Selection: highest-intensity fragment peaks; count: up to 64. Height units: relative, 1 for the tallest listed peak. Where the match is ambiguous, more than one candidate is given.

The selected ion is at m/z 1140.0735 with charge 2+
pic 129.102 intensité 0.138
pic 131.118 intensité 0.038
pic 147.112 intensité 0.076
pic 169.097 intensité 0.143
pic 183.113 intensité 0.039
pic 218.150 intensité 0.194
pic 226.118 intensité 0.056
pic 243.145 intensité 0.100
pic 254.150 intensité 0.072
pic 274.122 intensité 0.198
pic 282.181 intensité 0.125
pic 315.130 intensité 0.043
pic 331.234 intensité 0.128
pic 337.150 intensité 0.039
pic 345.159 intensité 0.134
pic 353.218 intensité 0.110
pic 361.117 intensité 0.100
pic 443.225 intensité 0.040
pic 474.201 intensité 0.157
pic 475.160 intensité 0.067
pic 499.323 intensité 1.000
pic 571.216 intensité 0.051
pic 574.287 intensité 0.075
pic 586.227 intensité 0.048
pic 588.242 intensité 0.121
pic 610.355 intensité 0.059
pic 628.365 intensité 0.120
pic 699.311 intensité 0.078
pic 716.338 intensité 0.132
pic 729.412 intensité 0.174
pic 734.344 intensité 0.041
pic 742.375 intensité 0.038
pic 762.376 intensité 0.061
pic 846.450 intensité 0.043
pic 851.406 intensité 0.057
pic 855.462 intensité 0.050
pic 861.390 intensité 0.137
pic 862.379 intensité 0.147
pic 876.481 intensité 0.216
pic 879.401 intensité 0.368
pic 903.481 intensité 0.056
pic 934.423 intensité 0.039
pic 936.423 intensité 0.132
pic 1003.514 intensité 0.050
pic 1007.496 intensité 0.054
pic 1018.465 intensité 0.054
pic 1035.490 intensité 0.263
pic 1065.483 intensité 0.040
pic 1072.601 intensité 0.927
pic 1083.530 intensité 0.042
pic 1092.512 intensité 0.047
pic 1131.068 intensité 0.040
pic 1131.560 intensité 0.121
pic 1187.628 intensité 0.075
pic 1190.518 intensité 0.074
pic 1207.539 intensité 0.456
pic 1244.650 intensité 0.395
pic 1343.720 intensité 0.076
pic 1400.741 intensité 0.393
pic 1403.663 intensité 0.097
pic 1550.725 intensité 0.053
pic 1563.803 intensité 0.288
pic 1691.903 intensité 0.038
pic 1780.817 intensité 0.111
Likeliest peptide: IC(+57.02)AENKYGVGDPVFTEPAIAK
Conf.: 99%
Other candidates: none found
Modified residues: carbamidomethylation on C2
Elemental formula: C102H159N25O32S
Calculated mass: 2278.1304 Da
Source protein: Titin (TTN, Q8WZ42)
Species: Homo sapiens
Neutral mass: 2278.132 Da
Order not shown by the fragments: P12-V13, P17-A18
Fragment matches:
y1-H2O: 129.102
y1: 147.112
int. PA: 169.097
y2: 218.150
int. NK: 243.145
b2: 274.122
int. PAI: 282.181
int. AEN: 315.130
y3: 331.234
b3: 345.159
int. PAIA: 353.218
int. C(+57.02)AE: 361.117
int. AENK: 443.225
b4: 474.201
int. C(+57.02)AEN: 475.160
y5: 499.323
b5-NH3: 571.216
int. PVFTE: 574.287
b5: 588.242
y6-H2O: 610.355
y6: 628.365
b6-NH3: 699.311
b6: 716.338
y7: 729.412
y16²⁺: 846.450
a7: 851.406
b7-H2O: 861.390
b7-NH3: 862.379
y8: 876.481
b7: 879.401
y17²⁺: 903.481
b8: 936.423
y19²⁺: 1003.514
a9: 1007.496
b9-NH3: 1018.465
b9: 1035.490
y10: 1072.601
y20²⁺: 1083.530
b10: 1092.512
precursor-H2O²⁺: 1131.068
precursor-NH3²⁺: 1131.560
y11: 1187.628
b11-NH3: 1190.518
b11: 1207.539
y12: 1244.650
y13: 1343.720
y14: 1400.741
b13: 1403.663
b14: 1550.725
y15: 1563.803
y16: 1691.903
b16: 1780.817

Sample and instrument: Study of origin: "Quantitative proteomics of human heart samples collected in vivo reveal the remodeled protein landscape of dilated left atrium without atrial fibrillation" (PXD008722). The sample was taken from Homo sapiens. Protein cleavage by trypsin. Fragmentation was carried out by HCD, with Q Exactive as the instrument.